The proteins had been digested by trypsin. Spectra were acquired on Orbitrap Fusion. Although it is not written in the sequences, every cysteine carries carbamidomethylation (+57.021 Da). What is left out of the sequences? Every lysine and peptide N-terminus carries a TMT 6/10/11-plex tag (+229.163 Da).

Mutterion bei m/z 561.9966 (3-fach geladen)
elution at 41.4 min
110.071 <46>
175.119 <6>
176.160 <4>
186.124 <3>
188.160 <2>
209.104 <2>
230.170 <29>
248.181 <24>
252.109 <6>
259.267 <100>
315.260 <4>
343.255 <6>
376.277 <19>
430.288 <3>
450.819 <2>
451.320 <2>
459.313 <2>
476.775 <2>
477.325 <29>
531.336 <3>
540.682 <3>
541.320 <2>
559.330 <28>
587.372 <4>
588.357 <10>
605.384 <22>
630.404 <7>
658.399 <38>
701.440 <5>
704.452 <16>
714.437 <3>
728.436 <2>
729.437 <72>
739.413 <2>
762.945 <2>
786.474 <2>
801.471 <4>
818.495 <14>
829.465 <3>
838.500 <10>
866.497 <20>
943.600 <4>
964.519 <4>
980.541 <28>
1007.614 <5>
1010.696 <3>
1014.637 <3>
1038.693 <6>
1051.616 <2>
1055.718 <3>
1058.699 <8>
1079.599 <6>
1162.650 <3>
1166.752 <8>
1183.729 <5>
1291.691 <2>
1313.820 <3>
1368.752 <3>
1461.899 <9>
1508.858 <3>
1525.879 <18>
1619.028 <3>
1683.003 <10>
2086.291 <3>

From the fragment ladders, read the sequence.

Converting the precursor at m/z 561.9966 (3+) to neutral mass gives 1682.968 Da.

The y series is read from the C-terminus and starts from water plus a proton (19.018):
y1 376.277: +357.259 = K(+229.16)
y2 477.325: +101.048 = T
y3 605.384: +128.059 = Q
y4 704.452: +99.068 = V
y5 818.495: +114.043 = N
Whole peptide (MH+) minus the last y ion: 865.48 = a gap that this step does not resolve

b-ion series, N-terminus onward, starting at 1.007 (a proton):
b1 343.255: +342.248 = L/I with the terminal +229.16
b2 430.288: +87.033 = S
b3 559.330: +129.042 = E
b4 658.399: +99.069 = V
b5 729.437: +71.038 = A
b6 866.497: +137.060 = H
b7 980.541: +114.044 = N
b8 1079.599: +99.058 = V
From: last b ion; to: whole peptide (MH+ - H2O); difference: 586.37 = a gap that this step does not resolve

The matching sequence is ISEVAHNVQTK, which has a calculated mass of 1682.972 Da. Note that the steps do not separate L from I.

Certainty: confident
Annotation: immonium H 110.071; internal AH 209.104; intact tag 230.170; internal HN 252.109; a1 315.260; b1 343.255; y1 376.277; b2 430.288; y2-H2O 459.313; y2 477.325; a3 531.336; b3-H2O 541.320; b3 559.330; y3-H2O 587.372; y3-NH3 588.357; y3 605.384; a4 630.404; b4 658.399; a5 701.440; y4 704.452; b5 729.437; y5-NH3 801.471; y5 818.495; a6 838.500; b6 866.497; b7 980.541; a8 1051.616; b8 1079.599; b10-NH3 1291.691